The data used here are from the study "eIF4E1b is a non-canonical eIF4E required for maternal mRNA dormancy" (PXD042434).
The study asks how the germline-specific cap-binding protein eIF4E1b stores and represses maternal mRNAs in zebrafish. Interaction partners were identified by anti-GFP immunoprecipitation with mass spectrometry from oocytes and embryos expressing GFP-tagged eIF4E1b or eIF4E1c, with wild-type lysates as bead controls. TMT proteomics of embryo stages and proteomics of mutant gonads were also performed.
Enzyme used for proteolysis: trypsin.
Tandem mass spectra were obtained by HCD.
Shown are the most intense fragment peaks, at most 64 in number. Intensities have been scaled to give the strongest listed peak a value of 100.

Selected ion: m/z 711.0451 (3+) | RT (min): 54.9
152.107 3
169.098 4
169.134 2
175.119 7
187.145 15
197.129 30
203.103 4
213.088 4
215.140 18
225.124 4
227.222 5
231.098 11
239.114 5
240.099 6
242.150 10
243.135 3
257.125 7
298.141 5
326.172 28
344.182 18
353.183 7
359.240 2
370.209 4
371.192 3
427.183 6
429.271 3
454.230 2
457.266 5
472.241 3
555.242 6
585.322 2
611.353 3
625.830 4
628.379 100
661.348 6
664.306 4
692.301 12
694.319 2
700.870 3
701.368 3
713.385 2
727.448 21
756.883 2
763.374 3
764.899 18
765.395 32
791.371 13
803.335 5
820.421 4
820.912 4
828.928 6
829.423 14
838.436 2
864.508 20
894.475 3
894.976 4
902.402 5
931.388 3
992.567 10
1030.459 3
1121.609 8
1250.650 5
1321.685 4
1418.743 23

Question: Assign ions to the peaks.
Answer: y1 (175.119), y3 (359.240), y6 (628.379), y7 (727.448), y8 (864.508), y9 (992.567), y10 (1121.609), y11 (1250.650), y11^2+ (625.830), y12 (1321.685), y12^2+ (661.348), y13 (1418.743), y16^2+ (894.475), b2 (215.140), b3 (344.182), b4 (457.266), b5 (585.322), b6 (713.385), y6-NH3 (611.353), y13-H2O^2+ (700.870), y13-NH3^2+ (701.368), y14-H2O^2+ (764.899), y14-NH3^2+ (765.395), y15-H2O^2+ (828.928), y15-NH3^2+ (829.423), b2-H2O (197.129), b3-H2O (326.172), a2 (187.145), a4 (429.271), internal PA (169.098), internal TE-CO (203.103), internal TE-H2O (213.088), internal EL-H2O (225.124), internal TE (231.098), internal LQ (242.150), internal EL (243.135), internal QQ (257.125), internal PAE (298.141), internal ELQ-H2O (353.183), internal LQQ (370.209), internal ELQ (371.192), internal PAEE (427.183), internal TELQ (472.241), internal PAEEQ (555.242), internal PAEEQH (692.301), y16^2+ M+1 (894.976)

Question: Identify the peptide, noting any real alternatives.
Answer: LTELQQPAEEQHVPATALR
Reliability: 99%

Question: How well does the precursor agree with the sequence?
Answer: +3.1 ppm, based on a calculated m/z of 711.0429.

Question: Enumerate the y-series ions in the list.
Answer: y1, y3, y6, y7, y8, y9, y10, y11, y12, y13 and y16.

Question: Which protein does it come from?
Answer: FILIA-N KH-like domain-containing protein (si:ch73-366l1.5, A0A286YA42), residues 44 to 62.

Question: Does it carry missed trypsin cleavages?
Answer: Zero missed sites.